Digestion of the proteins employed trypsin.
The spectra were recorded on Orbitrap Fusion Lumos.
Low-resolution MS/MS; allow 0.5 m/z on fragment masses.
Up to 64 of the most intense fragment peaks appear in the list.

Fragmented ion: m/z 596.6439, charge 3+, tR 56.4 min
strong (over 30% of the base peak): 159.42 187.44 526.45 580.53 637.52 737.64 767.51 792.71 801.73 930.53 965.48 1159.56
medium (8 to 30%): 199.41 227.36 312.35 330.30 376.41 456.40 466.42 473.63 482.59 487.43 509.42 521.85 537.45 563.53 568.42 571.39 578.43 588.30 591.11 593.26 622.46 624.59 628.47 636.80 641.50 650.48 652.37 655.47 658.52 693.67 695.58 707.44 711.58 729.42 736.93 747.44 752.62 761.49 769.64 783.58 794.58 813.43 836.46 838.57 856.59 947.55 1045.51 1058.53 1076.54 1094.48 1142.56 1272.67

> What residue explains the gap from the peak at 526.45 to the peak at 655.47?
The distance between the peaks is 129.02, which fits the residue mass of glutamate (E), 129.04.

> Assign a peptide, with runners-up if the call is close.
* SVESLINDFKEPPNAK	secure, 99%

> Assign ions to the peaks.
159.42: a(2) | 187.44: b(2) | 509.42: y(5)-NH3 | 526.45: y(5) | 580.53: y(10)++ | 591.11: parent-H2O+++ | 655.47: y(6) | 693.67: y(12)++ | 736.93: y(13)++ | 783.58: y(7) | 792.71: y(14)-H2O++ | 801.73: y(14)++ | 930.53: y(8) | 1045.51: y(9) | 1159.56: y(10) | 1272.67: y(11)